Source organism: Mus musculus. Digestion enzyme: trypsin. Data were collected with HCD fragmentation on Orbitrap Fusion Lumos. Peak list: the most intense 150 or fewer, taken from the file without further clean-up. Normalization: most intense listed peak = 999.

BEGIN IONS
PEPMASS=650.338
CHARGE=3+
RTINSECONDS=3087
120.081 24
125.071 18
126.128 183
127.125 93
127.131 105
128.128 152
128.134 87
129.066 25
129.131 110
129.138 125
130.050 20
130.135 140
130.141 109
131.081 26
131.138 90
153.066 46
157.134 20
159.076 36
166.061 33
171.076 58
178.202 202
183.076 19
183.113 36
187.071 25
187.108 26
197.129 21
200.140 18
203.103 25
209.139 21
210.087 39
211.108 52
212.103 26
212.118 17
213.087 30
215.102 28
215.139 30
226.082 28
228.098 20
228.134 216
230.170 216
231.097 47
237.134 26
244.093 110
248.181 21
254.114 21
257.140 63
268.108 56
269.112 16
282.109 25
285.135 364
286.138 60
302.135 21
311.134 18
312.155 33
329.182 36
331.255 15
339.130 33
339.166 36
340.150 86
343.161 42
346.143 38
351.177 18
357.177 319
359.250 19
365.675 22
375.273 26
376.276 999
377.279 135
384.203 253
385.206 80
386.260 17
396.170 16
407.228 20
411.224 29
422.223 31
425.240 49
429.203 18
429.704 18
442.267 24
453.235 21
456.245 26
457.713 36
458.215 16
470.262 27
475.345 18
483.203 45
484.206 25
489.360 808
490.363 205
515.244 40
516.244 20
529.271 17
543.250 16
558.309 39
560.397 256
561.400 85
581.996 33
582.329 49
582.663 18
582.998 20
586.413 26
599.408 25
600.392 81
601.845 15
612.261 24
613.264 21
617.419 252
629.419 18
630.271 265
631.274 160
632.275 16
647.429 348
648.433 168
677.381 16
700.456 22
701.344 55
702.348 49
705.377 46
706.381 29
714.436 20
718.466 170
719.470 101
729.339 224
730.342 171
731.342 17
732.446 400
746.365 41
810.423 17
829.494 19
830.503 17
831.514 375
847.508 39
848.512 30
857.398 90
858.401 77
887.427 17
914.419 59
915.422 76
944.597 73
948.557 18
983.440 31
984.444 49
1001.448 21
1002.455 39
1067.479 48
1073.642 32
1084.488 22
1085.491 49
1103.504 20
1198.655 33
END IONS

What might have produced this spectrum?
FHVMDVQGSTEASAIK[TMT6plex] (confidence 0.99)

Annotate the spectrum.
  120.081 imm. F
  126.128 reporter ion
  127.125 reporter ion
  127.131 reporter ion
  128.128 reporter ion
  128.134 reporter ion
  129.131 reporter ion
  129.138 reporter ion
  130.135 reporter ion
  130.141 reporter ion
  131.081 internal AS-CO
  131.138 reporter ion
  159.076 internal AS
  187.108 internal DV-CO
  200.140 internal VQ-CO
  203.103 internal TE-CO
  209.139 internal HV-CO
  213.087 internal TE-H2O
  215.102 internal DV
  228.134 internal VQ
  230.170 intact tag
  231.097 internal TE
  237.134 internal HV
  257.140 a2
  285.135 b2
  286.138 b2 isotope
  302.135 internal TEA
  343.161 internal DVQ
  346.143 internal VMD
  359.250 y1-NH3
  376.276 y1
  377.279 y1 isotope
  384.203 b3
  385.206 b3 isotope
  429.203 b7(2+)
  429.704 b7(2+) isotope
  457.713 b8(2+)
  458.215 b8(2+) isotope
  483.203 internal HVMD
  484.206 internal HVMD isotope
  489.360 y2
  490.363 y2 isotope
  515.244 b4
  516.244 b4 isotope
  560.397 y3
  561.400 y3 isotope
  612.261 b5-H2O
  629.419 y4-H2O
  630.271 b5
  631.274 b5 isotope
  632.275 b5 2nd isotope
  647.429 y4
  648.433 y4 isotope
  700.456 y5-H2O
  701.344 a6
  702.348 a6 isotope
  718.466 y5
  719.470 y5 isotope
  729.339 b6
  730.342 b6 isotope
  731.342 b6 2nd isotope
  829.494 y6-H2O
  830.503 y6-H2O isotope
  847.508 y6
  848.512 y6 isotope
  857.398 b7
  858.401 b7 isotope
  914.419 b8
  948.557 y7
  983.440 b9-H2O
  1001.448 b9
  1084.488 b10-H2O

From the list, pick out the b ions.
b2, b3, b4, b5, b6, b7, b8 and b9.